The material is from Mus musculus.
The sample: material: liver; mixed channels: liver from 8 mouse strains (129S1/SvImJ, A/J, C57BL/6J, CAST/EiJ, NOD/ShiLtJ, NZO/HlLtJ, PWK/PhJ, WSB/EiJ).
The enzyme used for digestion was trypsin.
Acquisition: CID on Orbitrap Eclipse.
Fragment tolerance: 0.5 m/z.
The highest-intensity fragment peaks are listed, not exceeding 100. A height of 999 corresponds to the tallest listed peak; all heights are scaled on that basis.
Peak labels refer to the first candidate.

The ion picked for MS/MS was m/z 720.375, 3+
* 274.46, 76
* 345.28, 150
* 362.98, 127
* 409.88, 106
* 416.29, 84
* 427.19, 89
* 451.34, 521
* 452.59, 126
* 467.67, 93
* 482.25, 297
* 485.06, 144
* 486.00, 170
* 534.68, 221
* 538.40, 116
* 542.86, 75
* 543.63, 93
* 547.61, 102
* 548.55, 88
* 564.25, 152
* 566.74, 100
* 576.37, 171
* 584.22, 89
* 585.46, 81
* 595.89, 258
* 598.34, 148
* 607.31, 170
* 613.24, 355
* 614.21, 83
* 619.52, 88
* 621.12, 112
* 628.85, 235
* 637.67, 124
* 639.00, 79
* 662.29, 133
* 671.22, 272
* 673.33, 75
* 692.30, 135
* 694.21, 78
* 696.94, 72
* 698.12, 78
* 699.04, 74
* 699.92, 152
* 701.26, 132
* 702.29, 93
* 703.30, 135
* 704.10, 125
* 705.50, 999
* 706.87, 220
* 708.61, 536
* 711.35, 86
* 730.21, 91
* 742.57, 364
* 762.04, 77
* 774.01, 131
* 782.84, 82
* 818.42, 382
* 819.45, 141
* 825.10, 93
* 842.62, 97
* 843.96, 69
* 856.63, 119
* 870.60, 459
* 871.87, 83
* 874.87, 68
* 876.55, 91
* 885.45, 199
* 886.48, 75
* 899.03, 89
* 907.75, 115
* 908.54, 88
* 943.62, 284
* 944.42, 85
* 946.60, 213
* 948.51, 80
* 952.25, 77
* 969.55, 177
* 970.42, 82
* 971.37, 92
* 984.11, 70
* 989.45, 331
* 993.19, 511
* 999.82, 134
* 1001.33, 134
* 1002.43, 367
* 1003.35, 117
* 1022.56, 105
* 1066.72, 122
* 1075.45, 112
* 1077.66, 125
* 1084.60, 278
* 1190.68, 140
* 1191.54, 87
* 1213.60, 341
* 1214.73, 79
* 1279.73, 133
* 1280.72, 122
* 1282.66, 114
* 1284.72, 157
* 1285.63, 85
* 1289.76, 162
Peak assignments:
345.28: y3
482.25: y4
542.86: y9(2+)
576.37: b3
595.89: b8(2+)
607.31: y10(2+)
613.24: y5
614.21: y5+i
705.50: b4
742.57: y6
774.01: b11(2+)
818.42: b5
819.45: b5+i
870.60: y7
943.62: b14(2+)
946.60: b6
969.55: y8
970.42: y8+i
984.11: b15-H2O(2+)
993.19: b15(2+)
1084.60: y9
1190.68: b8
1191.54: b8+i
1213.60: y10
1214.73: y10+i
1289.76: b9
Assignment: [TMTpro]-ASLELQEDVQEMHAVR
P(correct): 99%
Calculated monoisotopic mass: 2158.1013 Da; From protein: 5-aminolevulinate synthase, non-specific, mitochondrial (Alas1, Q8VC19); Location: 128-143; Species: Mus musculus; Stretches of unproven order: A1-L3